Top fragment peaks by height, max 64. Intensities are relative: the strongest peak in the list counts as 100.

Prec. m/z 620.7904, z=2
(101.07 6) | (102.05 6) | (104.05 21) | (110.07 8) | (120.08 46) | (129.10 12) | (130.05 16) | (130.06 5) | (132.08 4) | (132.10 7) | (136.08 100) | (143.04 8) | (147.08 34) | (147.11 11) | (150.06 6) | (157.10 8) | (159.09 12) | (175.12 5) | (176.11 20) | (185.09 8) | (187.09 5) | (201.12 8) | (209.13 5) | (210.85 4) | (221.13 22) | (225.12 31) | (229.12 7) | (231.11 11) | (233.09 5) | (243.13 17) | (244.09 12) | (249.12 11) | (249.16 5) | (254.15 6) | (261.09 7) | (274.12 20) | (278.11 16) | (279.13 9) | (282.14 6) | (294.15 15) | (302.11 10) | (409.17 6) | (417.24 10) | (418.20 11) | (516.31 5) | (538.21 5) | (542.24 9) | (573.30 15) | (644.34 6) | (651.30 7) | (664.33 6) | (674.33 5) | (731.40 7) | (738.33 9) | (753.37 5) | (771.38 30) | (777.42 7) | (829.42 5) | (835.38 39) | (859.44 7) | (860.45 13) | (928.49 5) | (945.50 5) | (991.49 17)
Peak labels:
102.05: a1
104.05: immonium M
129.10: y1-18
130.05: b1
136.08: immonium Y
147.11: y1
225.12: b2-18
243.13: b2
294.15: y2
409.17: y3
418.20: y7(2+)
538.21: y4
542.24: PSLED internal
651.30: y5
674.33: y6-64
738.33: y6
771.38: y7-64
835.38: y7
Top candidate: [Acetyl]-SLYPSLEDM[Oxidation]K
P(correct): 99%
PTMs: acetylation on the N-terminus and oxidation on M9; Chemical formula: C54H85N11O20S; Theoretical neutral mass: 1239.5693 Da; Explained intensity: 43%; Bonds covered: 9 of 9; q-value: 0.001; Protein: Syntenin-1-like (LOC116303745, A0A6P8IQJ3); Position in protein: 2-11; Order not fixed by the main ion series: none

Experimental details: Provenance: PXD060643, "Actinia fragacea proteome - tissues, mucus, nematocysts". The biological source of the sample is Actinia fragacea. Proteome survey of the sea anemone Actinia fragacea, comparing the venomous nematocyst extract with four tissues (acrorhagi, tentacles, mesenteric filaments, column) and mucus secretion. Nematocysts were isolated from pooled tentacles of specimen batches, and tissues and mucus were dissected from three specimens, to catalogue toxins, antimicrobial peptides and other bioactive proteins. Sample details: extract: SDT buffer protein extract, trypsin digest. The protease here was trypsin. Instrument: Q Exactive HF; fragmentation: HCD.